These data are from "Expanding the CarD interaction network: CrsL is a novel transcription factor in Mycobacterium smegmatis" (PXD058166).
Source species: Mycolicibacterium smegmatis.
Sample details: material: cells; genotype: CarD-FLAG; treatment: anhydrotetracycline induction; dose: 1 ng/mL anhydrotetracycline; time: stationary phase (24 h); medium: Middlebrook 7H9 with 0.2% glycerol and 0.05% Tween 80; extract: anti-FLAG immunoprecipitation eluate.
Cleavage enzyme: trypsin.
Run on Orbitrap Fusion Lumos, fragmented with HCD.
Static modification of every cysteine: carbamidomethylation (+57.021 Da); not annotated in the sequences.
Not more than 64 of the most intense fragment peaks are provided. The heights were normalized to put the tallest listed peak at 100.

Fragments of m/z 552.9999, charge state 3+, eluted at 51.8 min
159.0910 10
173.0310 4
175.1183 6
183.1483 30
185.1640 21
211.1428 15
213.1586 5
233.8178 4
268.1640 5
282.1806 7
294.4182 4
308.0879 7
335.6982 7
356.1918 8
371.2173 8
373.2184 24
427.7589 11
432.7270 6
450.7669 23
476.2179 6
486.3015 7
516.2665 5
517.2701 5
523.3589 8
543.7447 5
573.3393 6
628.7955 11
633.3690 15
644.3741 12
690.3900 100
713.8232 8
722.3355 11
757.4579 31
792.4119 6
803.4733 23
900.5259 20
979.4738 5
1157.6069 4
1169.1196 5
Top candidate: YAKLPIAPIGFIPTR
Est. probability: 99%
Modified residues: none; Formula: C81H129N19O18; Error: +0.9 ppm; Matched intensity: 66%; Bonds covered: 8 of 14; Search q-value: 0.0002; Protein match: Homoserine dehydrogenase (MSMEG_4957, A0R221)
Marked peaks: y1 175.1183, y3 373.2184, y4 486.3015, y5 633.3690, y6 690.3900, y7 803.4733, y8 900.5259, y8(2+) 450.7669, b5 573.3393, b7 757.4579, b8(2+) 427.7589, y3-NH3 356.1918, internal LP-CO 183.1483, internal LP 211.1428, internal PIG 268.1640, internal PIA 282.1806